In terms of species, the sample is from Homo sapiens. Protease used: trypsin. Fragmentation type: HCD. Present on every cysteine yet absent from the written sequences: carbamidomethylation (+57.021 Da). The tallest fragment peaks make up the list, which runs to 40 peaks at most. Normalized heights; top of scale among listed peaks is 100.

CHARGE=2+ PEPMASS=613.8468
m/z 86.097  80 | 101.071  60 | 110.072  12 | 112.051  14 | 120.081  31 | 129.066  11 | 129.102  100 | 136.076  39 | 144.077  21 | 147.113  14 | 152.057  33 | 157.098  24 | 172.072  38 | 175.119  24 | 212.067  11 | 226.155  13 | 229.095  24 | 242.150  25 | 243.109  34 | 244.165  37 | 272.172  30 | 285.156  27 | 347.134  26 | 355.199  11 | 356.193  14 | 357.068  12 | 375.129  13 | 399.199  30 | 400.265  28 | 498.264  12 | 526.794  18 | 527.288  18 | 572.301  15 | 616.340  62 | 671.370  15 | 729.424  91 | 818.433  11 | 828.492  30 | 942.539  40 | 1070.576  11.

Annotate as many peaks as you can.
immonium L/I 86.097, immonium Q 101.071, a1 129.102, b1 157.098, y1 175.119, internal-KP 226.155, internal-QN 243.109, y2 272.172, b2 285.156, internal-EKP 355.199, b3 399.199, y3 400.265, b4 498.264, b9^2 526.794, y9-17^2 527.288, y5 616.340, y6 729.424, y7 828.492, y8 942.539

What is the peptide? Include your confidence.
[Carbamyl]-IQNVLSEKPR - very strong

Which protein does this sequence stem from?
Serum paraoxonase/lactonase 3 (PON3, Q15166), residues 306 to 315.

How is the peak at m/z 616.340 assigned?
m/z 616.340, ion y5, the last 5 residues (SEKPR), charge 1+.